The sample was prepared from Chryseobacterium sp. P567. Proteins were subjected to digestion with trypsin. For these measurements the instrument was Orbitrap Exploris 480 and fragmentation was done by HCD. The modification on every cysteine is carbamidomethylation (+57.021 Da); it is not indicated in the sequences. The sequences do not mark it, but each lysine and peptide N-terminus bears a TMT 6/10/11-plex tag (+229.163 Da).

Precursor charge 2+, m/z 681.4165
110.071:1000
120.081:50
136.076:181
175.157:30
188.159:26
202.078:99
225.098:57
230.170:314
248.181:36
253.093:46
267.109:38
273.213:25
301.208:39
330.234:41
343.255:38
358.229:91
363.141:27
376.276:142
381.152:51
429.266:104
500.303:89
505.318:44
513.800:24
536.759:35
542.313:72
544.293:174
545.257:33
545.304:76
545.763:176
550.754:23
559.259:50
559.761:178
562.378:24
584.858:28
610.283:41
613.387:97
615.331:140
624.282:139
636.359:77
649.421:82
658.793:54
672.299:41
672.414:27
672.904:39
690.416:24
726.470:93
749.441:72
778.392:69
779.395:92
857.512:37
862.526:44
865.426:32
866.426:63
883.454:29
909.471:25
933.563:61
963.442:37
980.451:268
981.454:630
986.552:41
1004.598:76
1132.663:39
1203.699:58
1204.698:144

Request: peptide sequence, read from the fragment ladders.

The precursor's neutral mass is 1360.818 Da, given m/z 681.4165 and charge 2+.

y-ion ladder, read starting at the C-terminus, from H2O plus a proton (19.018):
y1 376.276: +357.258 = K(+229.16)
y2 505.318: +129.042 = E
y3 636.359: +131.041 = M
y4 749.441: +113.082 = L/I
y5 862.526: +113.085 = L/I
y6 933.563: +71.037 = A
y7 1004.598: +71.035 = A
Interval from the last y ion to the full peptide (MH+): 357.23 = Q with the terminal +229.16

b series, reading in from the N-terminus, initial value a proton (1.007):
b1 358.229: +357.222 = Q with the terminal +229.16
b2 429.266: +71.037 = A
b3 500.303: +71.037 = A
b4 613.387: +113.084 = L/I
b5 726.470: +113.083 = L/I
b6 857.512: +131.042 = M
b7 986.552: +129.040 = E
Last b ion to whole peptide (MH+, less water): 357.26 = K(+229.16)

Match = QAALLMEK, mass (calc.) = 1360.815 Da. The steps do not tell L from I, so the letters chosen there are not shown by the ladders.

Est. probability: 99%
What each peak is:
376.276: y1
505.318: y2
636.359: y3
749.441: y4
862.526: y5
933.563: y6
1004.598: y7
358.229: b1
429.266: b2
500.303: b3
613.387: b4
726.470: b5
857.512: b6
986.552: b7
330.234: a1
672.414: prec-H2O 2+
672.904: prec-NH3 2+
230.170: tag ion